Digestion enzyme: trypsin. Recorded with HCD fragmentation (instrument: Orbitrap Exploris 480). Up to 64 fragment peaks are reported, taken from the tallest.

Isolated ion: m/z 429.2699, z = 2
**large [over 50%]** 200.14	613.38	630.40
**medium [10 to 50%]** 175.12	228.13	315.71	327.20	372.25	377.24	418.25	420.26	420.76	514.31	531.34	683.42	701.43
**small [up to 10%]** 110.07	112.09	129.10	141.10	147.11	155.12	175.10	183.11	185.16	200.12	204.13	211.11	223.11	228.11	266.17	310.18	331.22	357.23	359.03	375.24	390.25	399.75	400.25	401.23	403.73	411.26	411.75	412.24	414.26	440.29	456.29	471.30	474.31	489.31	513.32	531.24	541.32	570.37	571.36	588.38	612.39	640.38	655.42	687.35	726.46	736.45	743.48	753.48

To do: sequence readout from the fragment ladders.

The precursor at m/z 429.2699 with charge 2+ has a neutral mass of 856.525 Da.

y series, read from the C-terminus, starting from water plus a proton (19.018):
y1 175.12: +156.10 = R
y2 331.22: +156.10 = R
y3 418.25: +87.03 = S
y4 531.34: +113.09 = L/I
y5 630.40: +99.06 = V
y6 743.48: +113.08 = L/I
How far from the last y ion to MH+? 114.05 = N

b series (read from the N-terminus; start 1.007, a proton):
b2 228.13: +227.12 = a gap that could be A + R, or L/I + N, or Q + V
b3 327.20: +99.07 = V
b4 440.29: +113.09 = L/I
b6 683.42: +243.13 = a gap that could be D + K, or R + S
What remains between the final b ion and the whole peptide (MH+, less water)? 156.10 = R

The peptide that matches is NIVLSRR, with a calculated mass of 856.524 Da. Note that the steps do not separate L from I.

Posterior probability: 0.99
Peak labels: 112.09 (Imm-R-17), 175.12 (y(1)), 200.14 (a(2)), 211.11 (b(2)-17), 228.13 (b(2)), 266.17 (y(4)(2+)), 310.18 (b(3)-17), 315.71 (y(5)(2+)), 327.20 (b(3)), 331.22 (y(2)), 357.23 (internal-LSR), 372.25 (y(6)(2+)), 400.25 (y(3)-18), 401.23 (y(3)-17), 418.25 (y(3)), 420.26 (p-18(2+)), 420.76 (p-17(2+)), 440.29 (b(4)), 456.29 (internal-VLSR), 513.32 (y(4)-18), 514.31 (y(4)-17), 531.34 (y(4)), 612.39 (y(5)-18), 613.38 (y(5)-17), 630.40 (y(5)), 655.42 (a(6)), 683.42 (b(6)), 726.46 (y(6)-17), 743.48 (y(6))